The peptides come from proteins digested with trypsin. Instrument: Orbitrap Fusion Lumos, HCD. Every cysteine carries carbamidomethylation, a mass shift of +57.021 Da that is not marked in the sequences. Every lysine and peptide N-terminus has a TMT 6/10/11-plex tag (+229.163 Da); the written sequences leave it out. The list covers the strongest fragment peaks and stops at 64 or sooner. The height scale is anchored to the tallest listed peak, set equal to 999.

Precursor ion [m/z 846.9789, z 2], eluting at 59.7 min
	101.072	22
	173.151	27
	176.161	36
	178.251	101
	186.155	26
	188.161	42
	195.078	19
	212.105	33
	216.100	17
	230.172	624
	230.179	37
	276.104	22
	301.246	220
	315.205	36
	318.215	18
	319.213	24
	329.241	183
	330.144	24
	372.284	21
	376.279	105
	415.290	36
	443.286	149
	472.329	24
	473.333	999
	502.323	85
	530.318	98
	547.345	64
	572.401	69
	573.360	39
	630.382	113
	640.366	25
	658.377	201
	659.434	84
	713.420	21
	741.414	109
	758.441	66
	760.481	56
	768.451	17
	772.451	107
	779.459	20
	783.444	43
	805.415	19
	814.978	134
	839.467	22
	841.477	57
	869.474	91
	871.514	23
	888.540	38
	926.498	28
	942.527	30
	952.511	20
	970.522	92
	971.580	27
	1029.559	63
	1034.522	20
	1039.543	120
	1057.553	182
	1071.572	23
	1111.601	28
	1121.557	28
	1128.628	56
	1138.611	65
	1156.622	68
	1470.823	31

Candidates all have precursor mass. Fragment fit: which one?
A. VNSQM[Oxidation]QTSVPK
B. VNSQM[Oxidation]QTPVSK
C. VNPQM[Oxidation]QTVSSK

A fits best. Series b and y, matched ions: 13 for A, 10 for B and 3 for C.

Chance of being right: 0.99
Fragment matches: y2 (473.333), cleaved tag (230.172), a1 (301.246), b4 (658.377), b1 (329.241), b8-CH4SO (1057.553), b2 (443.286), precursor-CH4SO++ (814.978), a4 (630.382), b5-CH4SO (741.414), y1 (376.279), b3 (530.318), b7-CH4SO (970.522), b6-CH4SO (869.474), a3 (502.323), y4 (659.434), y3 (572.401), b9-CH4SO (1156.622), y5 (760.481), y6 (888.540), a2 (415.290), b8 (1121.557), y7-CH4SO (971.580), b4-H2O (640.366), int NSQ (330.144), y6-NH3 (871.514), int QM[Oxidation] (276.104), Q immonium (101.072), b7 (1034.522), b5 (805.415), int SQ (216.100)